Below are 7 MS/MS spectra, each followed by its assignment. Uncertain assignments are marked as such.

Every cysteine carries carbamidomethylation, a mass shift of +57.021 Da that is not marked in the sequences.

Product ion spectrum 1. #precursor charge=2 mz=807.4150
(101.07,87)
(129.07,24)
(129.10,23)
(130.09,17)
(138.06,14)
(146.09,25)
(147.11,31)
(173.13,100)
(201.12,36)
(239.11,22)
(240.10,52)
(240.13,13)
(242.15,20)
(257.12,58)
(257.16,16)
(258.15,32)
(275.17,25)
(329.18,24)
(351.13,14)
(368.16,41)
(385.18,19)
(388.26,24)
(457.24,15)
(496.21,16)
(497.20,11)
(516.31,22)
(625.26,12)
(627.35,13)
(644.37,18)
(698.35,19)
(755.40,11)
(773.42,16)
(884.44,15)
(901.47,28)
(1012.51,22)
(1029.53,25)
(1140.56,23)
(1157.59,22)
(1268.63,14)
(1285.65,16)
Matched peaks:
  147.11 y1
  275.17 y2
  388.26 y3
  516.31 y4
  644.37 y5
  773.42 y6
  901.47 y7
  1029.53 y8
  1157.59 y9
  1285.65 y10
  201.12 b2
  329.18 b3
  457.24 b4
  129.10 y1-H2O
  130.09 y1-NH3
  257.16 y2-H2O
  258.15 y2-NH3
  627.35 y5-NH3
  884.44 y7-NH3
  1012.51 y8-NH3
  1140.56 y9-NH3
  1268.63 y10-NH3
  173.13 a2
  242.15 internal LQ
  257.12 internal QQ
  385.18 internal QQQ
  101.07 imm Q
Candidate peptides:
#1 SLQQQQQQ[Deamidated]QQLQK [95%]
PTMs: deamidation on Q8; Cleavages seen: 11 of 12; Protein match: Misshapen-like kinase 1 (MINK1, Q8N4C8)

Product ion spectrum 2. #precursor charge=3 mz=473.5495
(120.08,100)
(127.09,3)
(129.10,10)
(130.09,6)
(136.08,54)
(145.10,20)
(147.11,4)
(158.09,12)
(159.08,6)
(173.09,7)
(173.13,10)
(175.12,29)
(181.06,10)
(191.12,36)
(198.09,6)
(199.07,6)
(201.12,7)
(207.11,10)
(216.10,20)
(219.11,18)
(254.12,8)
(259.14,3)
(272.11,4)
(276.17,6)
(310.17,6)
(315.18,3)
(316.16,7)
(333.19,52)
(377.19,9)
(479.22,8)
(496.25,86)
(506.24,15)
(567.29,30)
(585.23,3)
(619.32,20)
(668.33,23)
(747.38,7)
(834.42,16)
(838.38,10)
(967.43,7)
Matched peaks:
  175.12 y1
  276.17 y2
  333.19 y3
  496.25 y4
  567.29 y5
  668.33 y6
  219.11 b2
  158.09 y1-NH3
  259.14 y2-NH3
  315.18 y3-H2O
  316.16 y3-NH3
  479.22 y4-NH3
  838.38 y8-H2O
  967.43 y9-NH3
  191.12 a2
  145.10 internal TA-CO
  159.08 internal AS
  173.09 internal TA
  120.08 imm F
  136.08 imm Y
Candidate peptides:
#1 FASQ[Deamidated]QGMTAYGTR [55%]
#2 FASQQ[Deamidated]GMTAYGTR [45%]
Too few site-determining ions to place the modification firmly.
Protein match: Calponin-1 (CNN1, P51911)

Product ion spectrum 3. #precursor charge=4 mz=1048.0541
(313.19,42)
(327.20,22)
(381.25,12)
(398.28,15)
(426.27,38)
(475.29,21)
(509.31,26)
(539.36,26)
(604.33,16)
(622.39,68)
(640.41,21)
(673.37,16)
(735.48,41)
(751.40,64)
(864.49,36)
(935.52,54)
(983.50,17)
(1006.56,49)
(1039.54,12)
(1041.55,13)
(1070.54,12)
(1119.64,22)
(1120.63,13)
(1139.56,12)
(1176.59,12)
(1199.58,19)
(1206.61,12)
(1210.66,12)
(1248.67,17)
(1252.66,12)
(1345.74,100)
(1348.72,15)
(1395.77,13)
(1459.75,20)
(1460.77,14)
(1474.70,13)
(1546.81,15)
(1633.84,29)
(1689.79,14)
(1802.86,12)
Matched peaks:
  475.29 y4
  604.33 y5
  751.40 y6
  864.49 y7
  935.52 y8
  1006.56 y9
  1119.64 y10
  1248.67 y11
  1345.74 y12
  673.37 y12^2
  1546.81 y14
  1633.84 y15
  1070.54 y29^3
  313.19 b4
  426.27 b5
  539.36 b6
  640.41 b7
  622.39 b7-H2O
  735.48 b8-H2O
  1041.55 b20-NH3^2
  398.28 a5
Candidate peptides:
#1 AVAALLTIPEAEKSPLMSEFQSQISSNPELAAIFESIQK with an M+1 precursor [90%]
PTMs: none; Cleavages seen: 16 of 38; Protein match: Cullin-associated NEDD8-dissociated protein 1 (CAND1, Q86VP6)

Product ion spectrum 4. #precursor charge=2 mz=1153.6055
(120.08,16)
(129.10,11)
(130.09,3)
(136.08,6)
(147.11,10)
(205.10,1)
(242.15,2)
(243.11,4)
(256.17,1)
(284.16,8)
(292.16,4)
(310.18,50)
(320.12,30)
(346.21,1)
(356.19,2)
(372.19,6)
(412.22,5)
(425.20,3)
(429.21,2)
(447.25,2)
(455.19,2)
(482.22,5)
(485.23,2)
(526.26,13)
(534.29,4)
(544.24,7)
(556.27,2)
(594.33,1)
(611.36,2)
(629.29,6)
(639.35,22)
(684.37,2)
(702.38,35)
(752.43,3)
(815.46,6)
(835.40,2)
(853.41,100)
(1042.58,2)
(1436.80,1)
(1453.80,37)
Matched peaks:
  147.11 y1
  346.21 y4
  447.25 y5
  534.29 y6
  702.38 y8
  815.46 y9
  1042.58 y11
  129.10 y1-H2O
  130.09 y1-NH3
  684.37 y8-H2O
  485.23 internal PASTGA
Candidate peptides:
#1 KAWRDGRGAHQ[Deamidated]NIIPASTGAAK [80%]
#2 KAWRDGRGAHQNIIPASTGAAK with an M+1 precursor [5%]
The extra dalton could be deamidation or an isotope peak.
Protein match: Glyceraldehyde-3-phosphate dehydrogenase, testis-specific (GAPDHS, O14556)

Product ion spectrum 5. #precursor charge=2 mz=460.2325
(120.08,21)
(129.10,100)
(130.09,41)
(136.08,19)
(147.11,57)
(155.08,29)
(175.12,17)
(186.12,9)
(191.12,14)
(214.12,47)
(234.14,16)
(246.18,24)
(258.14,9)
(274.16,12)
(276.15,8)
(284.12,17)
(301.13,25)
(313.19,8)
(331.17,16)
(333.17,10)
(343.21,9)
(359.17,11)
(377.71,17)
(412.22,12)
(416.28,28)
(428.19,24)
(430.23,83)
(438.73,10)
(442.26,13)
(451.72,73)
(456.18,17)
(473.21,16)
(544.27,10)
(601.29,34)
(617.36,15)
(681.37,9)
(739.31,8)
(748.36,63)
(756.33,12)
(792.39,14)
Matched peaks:
  147.11 y1
  276.15 y2
  333.17 y3
  430.23 y4
  544.27 y5
  601.29 y6
  748.36 y7
  129.10 y1-H2O
  130.09 y1-NH3
  258.14 y2-H2O
  412.22 y4-H2O
  359.17 b3-NH3
  473.21 b4-NH3
  756.33 b7-NH3
  451.72 prec-NH3^2
  155.08 internal PG
  284.12 internal PGE
  120.08 imm F
Candidate peptides:
#1 [Carbamyl]-KFGNPGEK [99%]
PTMs: carbamylation on the N-terminus; Cleavages seen: 7 of 7; Protein match: Probable ATP-dependent RNA helicase DDX5 (DDX5, P17844)

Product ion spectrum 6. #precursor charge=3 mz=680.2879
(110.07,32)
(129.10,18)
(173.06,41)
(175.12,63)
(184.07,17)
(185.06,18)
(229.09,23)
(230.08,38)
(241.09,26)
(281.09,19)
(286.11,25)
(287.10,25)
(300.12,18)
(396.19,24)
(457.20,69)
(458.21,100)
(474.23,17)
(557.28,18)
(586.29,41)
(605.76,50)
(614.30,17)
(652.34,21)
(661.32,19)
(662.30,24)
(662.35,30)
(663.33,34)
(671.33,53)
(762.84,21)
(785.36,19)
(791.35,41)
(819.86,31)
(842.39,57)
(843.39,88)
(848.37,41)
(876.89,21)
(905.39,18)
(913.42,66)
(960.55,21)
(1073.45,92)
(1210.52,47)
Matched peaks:
  175.12 y1
  557.28 y7
  614.30 y8
  671.33 y9
  785.36 y10
  842.39 y11
  913.42 y12
  1073.45 y13
  1210.52 y14
  605.76 y14^2
  662.30 y15^2
  762.84 y18^2
  791.35 y19^2
  819.86 y20^2
  848.37 y21^2
  876.89 y22^2
  905.39 y23^2
  173.06 b2
  230.08 b3
  287.10 b4
  229.09 internal GNG
  286.11 internal GNGG
  110.07 imm H
Candidate peptides:
#1 N[Deamidated]GGGGGGGGSGLHCAGNGGGGGGGPR [99%]
PTMs: deamidation on N1; Cleavages seen: 17 of 25; Protein match: Sorting nexin-27 (SNX27, Q96L92)

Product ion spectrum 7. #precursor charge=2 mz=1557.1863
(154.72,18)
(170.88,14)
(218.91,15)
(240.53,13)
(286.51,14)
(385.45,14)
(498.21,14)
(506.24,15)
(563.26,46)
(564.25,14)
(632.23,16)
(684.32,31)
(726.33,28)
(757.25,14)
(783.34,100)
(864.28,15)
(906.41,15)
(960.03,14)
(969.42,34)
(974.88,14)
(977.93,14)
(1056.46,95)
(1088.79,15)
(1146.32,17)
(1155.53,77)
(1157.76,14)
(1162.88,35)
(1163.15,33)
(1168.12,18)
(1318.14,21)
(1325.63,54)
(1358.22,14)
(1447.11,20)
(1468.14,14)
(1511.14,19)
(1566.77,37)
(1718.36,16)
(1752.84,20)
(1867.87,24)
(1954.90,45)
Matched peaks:
  506.24 y4
  563.26 y5
  726.33 y6
  783.34 y7
  969.42 y8
  1056.46 y9
  1155.53 y10
  1325.63 y12
  1566.77 y14
  1752.84 y16
  1867.87 y17
  1954.90 y18
  864.28 b9
Candidate peptides:
#1 DSCQGDSGGPVVSN[Deamidated]GELQGIVSWGYGCAQK [90%]
PTMs: deamidation on N14; Cleavages seen: 13 of 29; Protein match: Trypsin-2 (PRSS2, P07478)

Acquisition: Species sampled: Homo sapiens. enzyme=trypsin. The technique used to fragment the peptides was HCD.